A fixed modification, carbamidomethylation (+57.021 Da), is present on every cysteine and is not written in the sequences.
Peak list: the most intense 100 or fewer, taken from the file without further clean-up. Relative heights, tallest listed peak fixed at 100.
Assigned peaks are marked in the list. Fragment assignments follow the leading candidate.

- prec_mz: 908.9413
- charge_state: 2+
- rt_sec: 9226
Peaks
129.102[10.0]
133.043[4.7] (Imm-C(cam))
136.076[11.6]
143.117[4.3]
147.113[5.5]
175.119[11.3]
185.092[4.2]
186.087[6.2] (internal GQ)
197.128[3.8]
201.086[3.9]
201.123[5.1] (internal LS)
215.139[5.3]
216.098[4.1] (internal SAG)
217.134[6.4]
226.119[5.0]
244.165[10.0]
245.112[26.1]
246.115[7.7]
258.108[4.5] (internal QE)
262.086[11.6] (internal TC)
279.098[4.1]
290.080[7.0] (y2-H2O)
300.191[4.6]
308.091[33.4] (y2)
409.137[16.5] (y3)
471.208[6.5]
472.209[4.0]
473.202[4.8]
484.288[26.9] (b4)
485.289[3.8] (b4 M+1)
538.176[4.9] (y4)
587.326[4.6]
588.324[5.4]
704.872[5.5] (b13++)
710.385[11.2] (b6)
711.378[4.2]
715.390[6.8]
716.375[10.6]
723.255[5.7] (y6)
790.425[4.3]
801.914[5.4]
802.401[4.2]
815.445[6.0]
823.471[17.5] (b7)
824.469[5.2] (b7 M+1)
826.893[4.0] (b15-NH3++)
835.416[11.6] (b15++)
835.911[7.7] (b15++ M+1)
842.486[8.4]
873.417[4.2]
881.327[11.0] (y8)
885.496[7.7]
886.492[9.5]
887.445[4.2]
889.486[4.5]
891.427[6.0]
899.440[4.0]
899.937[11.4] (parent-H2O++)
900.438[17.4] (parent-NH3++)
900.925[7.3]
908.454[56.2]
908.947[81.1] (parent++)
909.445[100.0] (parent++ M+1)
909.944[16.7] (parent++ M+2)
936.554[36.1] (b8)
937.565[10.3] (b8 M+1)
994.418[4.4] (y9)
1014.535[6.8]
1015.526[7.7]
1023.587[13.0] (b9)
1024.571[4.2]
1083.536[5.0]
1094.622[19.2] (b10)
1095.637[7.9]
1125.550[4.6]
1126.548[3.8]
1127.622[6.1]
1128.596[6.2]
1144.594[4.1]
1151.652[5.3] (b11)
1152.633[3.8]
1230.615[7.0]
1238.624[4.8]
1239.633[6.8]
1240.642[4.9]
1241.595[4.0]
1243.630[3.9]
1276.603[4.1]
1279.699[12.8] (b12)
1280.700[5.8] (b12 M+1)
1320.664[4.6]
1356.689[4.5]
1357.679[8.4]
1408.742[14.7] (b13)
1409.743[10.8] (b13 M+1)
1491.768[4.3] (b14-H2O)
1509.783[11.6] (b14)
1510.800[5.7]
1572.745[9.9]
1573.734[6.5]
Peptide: VRLDPELLSAGQETCE, probability 99%
Modifications: only the fixed ones; Molecular formula: C75H125N21O29S; Monoisotopic mass: 1815.8673 Da; Error: +0.4 ppm; Matched intensity: 57%; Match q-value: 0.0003; Neutral mass: 1815.868 Da; Peptide ends: one end was not made by the enzyme; Order not shown by the fragments: V1-D4, P5-E6

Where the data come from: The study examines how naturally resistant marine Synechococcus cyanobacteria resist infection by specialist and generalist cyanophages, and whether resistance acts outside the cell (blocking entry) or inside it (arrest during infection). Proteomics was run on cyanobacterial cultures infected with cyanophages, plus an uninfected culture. Enzymatic digestion was performed using trypsin. Instrument: Q Exactive; fragmentation: HCD.